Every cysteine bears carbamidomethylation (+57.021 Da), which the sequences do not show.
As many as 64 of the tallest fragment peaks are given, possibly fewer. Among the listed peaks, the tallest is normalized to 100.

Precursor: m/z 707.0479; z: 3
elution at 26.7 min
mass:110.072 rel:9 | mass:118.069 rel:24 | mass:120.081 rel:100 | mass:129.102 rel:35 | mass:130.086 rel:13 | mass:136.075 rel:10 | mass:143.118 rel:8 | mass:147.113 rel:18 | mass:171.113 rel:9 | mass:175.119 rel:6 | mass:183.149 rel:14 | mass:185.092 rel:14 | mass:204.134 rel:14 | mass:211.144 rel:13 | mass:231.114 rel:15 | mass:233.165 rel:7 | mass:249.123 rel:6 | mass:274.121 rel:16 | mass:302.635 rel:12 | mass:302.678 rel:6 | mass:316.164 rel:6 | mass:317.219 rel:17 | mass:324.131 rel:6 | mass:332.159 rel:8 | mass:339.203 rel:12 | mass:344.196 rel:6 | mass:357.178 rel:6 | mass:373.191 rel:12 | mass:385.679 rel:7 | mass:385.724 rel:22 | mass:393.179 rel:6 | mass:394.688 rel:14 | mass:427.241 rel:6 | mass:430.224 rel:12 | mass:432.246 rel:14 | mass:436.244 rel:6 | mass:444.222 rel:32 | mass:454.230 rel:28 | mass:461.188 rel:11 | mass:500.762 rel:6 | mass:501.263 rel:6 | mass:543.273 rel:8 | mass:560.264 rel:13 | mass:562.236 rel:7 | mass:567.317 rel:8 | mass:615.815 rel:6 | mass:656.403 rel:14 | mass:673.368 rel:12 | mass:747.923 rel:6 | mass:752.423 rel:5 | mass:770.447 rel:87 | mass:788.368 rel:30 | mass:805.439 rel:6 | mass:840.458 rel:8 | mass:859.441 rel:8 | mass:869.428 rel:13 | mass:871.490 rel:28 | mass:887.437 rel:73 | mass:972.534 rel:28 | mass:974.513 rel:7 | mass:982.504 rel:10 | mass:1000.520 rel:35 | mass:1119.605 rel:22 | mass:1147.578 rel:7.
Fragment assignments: 147.113 = y1 +K; 204.134 = y2 +G; 317.219 = y3 +L; 432.246 = y4 +D; 770.447 = y7 +PIQ; 385.724 = y7^2; 871.490 = y8 +T; 436.244 = y8^2; 972.534 = y9 +T; 1119.605 = y10 +F; 324.131 = b3 +EGH; 461.188 = b4 +H; 788.368 = b7 +VLD; 394.688 = b7^2; 887.437 = b8 +V; 444.222 = b8^2; 1000.520 = b9 +I; 500.762 = b9^2; 129.102 = y1-18; 130.086 = y1-17; 543.273 = y5-17; 752.423 = y7-18; 427.241 = y8-18^2; 385.679 = b7-18^2; 869.428 = b8-18; 982.504 = b9-18; 615.815 = b11-18^2; 859.441 = a8; 143.118 = internal LG-28; 171.113 = internal LG; 183.149 = internal PI-28; 211.144 = internal PI; 231.114 = internal FT-18; 249.123 = internal FT; 339.203 = internal PIQ; 357.178 = internal IQD; 454.230 = internal PIQD; 567.317 = internal PIQDL; 110.072 = imm(H); 120.081 = imm(F); 501.263 = b9^2 13C
ID: EGHHVLDVIFTTPIQDLGK
Assignment confidence: 0.99
Modifications: none | Molecular formula: C96H151N25O29 | Precursor error: +5.1 ppm | Taxon: Brachypodium distachyon

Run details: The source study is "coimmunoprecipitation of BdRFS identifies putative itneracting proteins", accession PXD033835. Taxon: Brachypodium distachyon. Co-IP eluates run briefly on 12.5% SDS-PAGE, excised as single band, reduced, alkylated, in-gel trypsin digested; nanoLC on C18 PepMap 25 cm, 30 min gradient; Q Exactive HF-X top-15 DDA with HCD. Conditions of this sample: material: leaf; health: healthy; extract: co-immunoprecipitation eluate, in-gel trypsin digest. Proteolysis: trypsin. Fragmentation | HCD.